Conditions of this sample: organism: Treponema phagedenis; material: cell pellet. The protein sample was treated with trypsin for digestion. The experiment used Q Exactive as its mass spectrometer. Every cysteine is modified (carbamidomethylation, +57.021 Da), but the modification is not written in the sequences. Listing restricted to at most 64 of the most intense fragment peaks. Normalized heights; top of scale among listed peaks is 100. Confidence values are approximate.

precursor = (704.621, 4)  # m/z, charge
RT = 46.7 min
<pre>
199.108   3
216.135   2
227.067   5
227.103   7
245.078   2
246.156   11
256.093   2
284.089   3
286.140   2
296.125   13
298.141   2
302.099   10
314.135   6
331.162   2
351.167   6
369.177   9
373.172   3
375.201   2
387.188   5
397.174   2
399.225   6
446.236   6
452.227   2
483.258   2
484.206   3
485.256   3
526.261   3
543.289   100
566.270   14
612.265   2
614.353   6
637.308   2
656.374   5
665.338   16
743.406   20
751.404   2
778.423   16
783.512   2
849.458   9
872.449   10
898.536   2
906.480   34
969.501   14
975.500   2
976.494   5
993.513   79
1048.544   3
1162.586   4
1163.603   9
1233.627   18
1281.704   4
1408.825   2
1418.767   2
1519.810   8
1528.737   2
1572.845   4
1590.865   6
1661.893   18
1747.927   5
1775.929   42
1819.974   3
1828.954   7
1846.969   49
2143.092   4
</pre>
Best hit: IGIDSKPLSVEAAHTAANAPESIPAEAR [secure, 99%]
Chemical formula: C121H199N35O42 | Calculated monoisotopic mass: 2814.4512 Da | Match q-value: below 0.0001 | Neutral mass: 2814.455 Da | Stretches of unproven order: I1-D4, S5-K6, P7-A13, A27-R28
Assigned peaks:
  199.11 internal PE-CO
  216.14 internal SK
  227.10 internal PE
  246.16 y2
  286.14 internal GID
  296.13 internal PES-H2O
  298.14 internal APE
  314.14 internal PES
  331.16 internal DSK
  369.18 internal PAEA
  373.17 internal GIDS
  375.20 y3
  387.19 internal SVEA
  399.23 b4
  446.24 y4
  485.26 y9^2+
  526.26 y5-NH3
  543.29 y5
  614.35 b6
  656.37 y6
  743.41 y7
  751.40 b15-H2O^2+
  872.45 y8
  969.50 y9
  1281.70 b13
  1418.77 b14
  1519.81 b15
  1572.85 b16-H2O
  1590.87 b16
  1661.89 b17
  1747.93 a18
  1775.93 b18
  1828.95 b19-H2O
  1846.97 b19